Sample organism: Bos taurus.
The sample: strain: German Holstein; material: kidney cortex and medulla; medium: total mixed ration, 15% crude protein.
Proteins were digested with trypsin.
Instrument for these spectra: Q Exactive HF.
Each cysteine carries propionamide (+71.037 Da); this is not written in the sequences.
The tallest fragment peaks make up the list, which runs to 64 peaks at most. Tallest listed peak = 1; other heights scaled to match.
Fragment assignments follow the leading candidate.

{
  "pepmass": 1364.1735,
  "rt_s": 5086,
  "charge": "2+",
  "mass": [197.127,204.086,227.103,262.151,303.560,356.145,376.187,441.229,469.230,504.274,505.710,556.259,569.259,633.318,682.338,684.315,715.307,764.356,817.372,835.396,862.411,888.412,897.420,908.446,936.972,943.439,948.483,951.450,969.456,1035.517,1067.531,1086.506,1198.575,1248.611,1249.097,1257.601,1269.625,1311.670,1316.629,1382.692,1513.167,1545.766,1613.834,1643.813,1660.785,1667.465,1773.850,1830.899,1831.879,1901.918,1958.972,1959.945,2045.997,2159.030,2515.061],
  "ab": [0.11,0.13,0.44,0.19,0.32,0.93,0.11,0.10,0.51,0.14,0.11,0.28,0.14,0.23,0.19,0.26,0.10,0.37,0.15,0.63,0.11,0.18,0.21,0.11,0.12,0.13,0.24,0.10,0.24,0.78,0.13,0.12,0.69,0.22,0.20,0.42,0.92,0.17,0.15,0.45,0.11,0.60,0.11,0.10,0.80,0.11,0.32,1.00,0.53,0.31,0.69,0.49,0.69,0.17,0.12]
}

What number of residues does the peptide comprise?
25 amino acid residues.

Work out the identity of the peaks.
262.151: y2
504.274: y4
633.318: y5
764.356: y6
835.396: y7
948.483: y8
1035.517: y9
1198.575: y10
1269.625: y11
1382.692: y12
1545.766: y13
1660.785: y14
1773.850: y15
1830.899: y16
1901.918: y17
1958.972: y18
2045.997: y19
2159.030: y20
1257.601: y23^2
569.259: b5
682.338: b6
897.420: b9
1067.531: b11
817.372: y7-H2O
1248.611: y23-H2O^2
1249.097: y23-NH3^2
197.127: int. VP
227.103: int. PE
356.145: int. PEE
469.230: int. PEEL
556.259: int. PEELS

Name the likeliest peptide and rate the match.
NVPEELSGAGLDYLAYSIAMEEISR
Match confidence: highly likely, 90%
Other contenders: n/a